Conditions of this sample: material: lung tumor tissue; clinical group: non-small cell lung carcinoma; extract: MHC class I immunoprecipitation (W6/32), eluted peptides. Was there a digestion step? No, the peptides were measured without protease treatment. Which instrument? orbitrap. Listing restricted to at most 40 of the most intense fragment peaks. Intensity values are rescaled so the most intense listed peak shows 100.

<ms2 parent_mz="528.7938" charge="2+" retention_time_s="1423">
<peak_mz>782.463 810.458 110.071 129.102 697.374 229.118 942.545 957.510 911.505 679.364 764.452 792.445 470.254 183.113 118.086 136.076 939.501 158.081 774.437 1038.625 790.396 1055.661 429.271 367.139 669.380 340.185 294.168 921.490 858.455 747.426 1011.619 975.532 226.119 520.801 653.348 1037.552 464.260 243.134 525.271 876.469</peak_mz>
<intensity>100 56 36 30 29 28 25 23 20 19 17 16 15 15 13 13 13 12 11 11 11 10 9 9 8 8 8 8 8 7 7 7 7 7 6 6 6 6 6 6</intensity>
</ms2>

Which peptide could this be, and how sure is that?
HRKSSTLEV
How sure: confident

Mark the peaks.
- 110.07: immonium H
- 118.09: y1
- 229.12: y2-H2O
- 294.17: b2
- 340.19: b6-H2O²⁺
- 470.25: b8²⁺
- 669.38: a6
- 679.36: b6-H2O
- 697.37: b6
- 782.46: a7
- 792.45: b7-H2O
- 810.46: b7
- 911.51: a8
- 921.49: b8-H2O
- 939.50: b8

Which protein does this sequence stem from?
Transcription initiation factor TFIID subunit 12 (TAF12, Q16514), residues 105 to 113.